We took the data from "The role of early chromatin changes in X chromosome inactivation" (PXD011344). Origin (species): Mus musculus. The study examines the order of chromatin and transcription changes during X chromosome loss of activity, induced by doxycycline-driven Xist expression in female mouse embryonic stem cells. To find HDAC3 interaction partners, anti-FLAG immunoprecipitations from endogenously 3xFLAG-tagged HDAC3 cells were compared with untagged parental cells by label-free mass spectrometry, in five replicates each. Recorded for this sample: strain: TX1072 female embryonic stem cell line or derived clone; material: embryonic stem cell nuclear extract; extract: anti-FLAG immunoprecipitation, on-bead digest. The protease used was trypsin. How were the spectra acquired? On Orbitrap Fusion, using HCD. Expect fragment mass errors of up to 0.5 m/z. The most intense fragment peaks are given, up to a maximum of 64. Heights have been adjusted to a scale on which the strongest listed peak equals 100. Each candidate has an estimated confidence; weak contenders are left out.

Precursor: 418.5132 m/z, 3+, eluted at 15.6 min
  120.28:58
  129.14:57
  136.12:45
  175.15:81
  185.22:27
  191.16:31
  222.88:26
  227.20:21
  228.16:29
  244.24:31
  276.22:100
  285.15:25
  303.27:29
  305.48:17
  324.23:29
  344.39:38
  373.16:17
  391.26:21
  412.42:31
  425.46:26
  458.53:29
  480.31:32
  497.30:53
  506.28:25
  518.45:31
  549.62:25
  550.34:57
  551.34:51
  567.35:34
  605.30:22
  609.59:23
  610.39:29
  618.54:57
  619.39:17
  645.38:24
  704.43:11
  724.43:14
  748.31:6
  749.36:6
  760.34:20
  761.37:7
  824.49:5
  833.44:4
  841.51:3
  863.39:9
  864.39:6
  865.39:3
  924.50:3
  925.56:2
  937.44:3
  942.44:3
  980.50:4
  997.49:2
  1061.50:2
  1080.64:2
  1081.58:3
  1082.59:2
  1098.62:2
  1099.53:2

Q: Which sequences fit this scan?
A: DCMRELDDTR
Certainty: high, 99%

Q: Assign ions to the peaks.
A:
175.15: y1
191.16: a2
276.22: y2
373.16: y3-H2O
391.26: y3
506.28: y4 or b4
518.45: y8 2+
863.39: b7
864.39: b7 iso1
1061.50: b9-H2O

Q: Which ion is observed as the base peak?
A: The m/z 276.22 peak is y2, meaning the last 2 residues (TR), charge 1+.

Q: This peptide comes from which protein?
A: Myosin-9 (Myh9, Q8VDD5), residues 1649 to 1658.

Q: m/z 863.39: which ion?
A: Assignment for m/z 863.39: b7, i.e. the first 7 residues (DCMRELD), charge 1+.